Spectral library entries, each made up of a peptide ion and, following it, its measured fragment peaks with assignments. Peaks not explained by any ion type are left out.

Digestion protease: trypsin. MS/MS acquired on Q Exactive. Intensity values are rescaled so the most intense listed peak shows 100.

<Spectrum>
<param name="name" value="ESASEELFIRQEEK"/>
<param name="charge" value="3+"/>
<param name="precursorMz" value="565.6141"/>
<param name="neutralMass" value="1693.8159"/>
<Mz>120.081 129.102 130.086 147.113 189.087 199.071 217.082 258.144 276.155 346.124 475.257 531.803 596.322 689.355 704.360 802.442 932.483 949.510 1062.594</Mz>
<I>34 100 19 23 20 19 25 17 9 9 7 6 8 10 7 14 5 20 8</I>
<ion>"F immonium" "y1-H2O" "y1-NH3" "y1" "a2" "b2-H2O" "b2" "y2-H2O" "y2" "internal SEE" "y7 2+" "y8 2+" "y9 2+" "y5" "y11 2+" "y6" "y7-NH3" "y7" "y8"</ion>
</Spectrum>
Probability correct: 99%

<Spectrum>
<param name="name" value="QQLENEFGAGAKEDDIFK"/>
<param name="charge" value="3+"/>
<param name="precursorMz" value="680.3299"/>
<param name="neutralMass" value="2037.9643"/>
<Mz>120.081 129.066 129.102 130.086 147.113 201.123 215.139 216.098 226.082 229.119 239.114 240.098 243.134 244.093 257.124 276.171 294.181 353.182 407.265 481.242 522.291 575.791 595.283 637.319 649.326 724.325 766.362 894.455 928.410 1022.514 1150.572</Mz>
<I>100 38 96 37 48 23 22 11 20 16 30 57 21 30 15 9 48 17 15 9 14 11 14 11 14 30 20 13 11 20 19</I>
<ion>"F immonium" "internal GA" "y1-H2O" "y1-NH3" "y1" "internal DI-CO" "internal LE-CO" "internal EN-CO" "internal EN-H2O" "internal DI" "b2-H2O" "b2-NH3" "internal LE" "internal EN" "b2" "y2-H2O" "y2" "b3-NH3" "y3" "b4-H2O" "y4" "y11 2+" "b5-H2O" "y5" "y12 2+" "b6-H2O" "y6" "y7" "b8-H2O" "y9" "y11"</ion>
</Spectrum>
Probability correct: 99%

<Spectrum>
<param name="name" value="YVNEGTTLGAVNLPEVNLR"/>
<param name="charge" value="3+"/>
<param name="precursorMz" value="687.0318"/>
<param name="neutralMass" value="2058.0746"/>
<Mz>136.076 143.118 171.113 175.119 183.149 187.144 197.129 199.108 200.139 201.123 211.144 214.118 215.140 226.081 227.103 228.134 229.118 235.144 242.151 244.093 263.139 325.186 326.169 364.209 377.182 385.217 402.249 440.215 501.315 630.359 710.387 727.410 747.325 840.497 937.509 954.538 1181.662</Mz>
<I>27 4 3 13 12 4 4 8 13 7 15 11 5 3 12 10 6 20 4 7 7 6 5 13 3 4 5 5 22 15 6 100 3 9 4 18 3</I>
<ion>"Y immonium" "internal LG-CO" "internal LG" "y1" "internal LP-CO" "internal TL-CO" "internal TL-H2O" "internal PE-CO" "internal NL-CO" "internal EV-CO" "internal LP" "internal VN" "internal TL" "internal NE-H2O" "internal PE" "internal NL" "internal EV" "a2" "internal LGA" "internal NE" "b2" "internal NLP" "internal PEV" "y6 2+" "b3" "y3-NH3" "y3" "internal PEVN" "y4" "y5" "y6-NH3" "y6" "b7-H2O" "y7" "y8-NH3" "y8" "y11"</ion>
</Spectrum>
Probability correct: 99%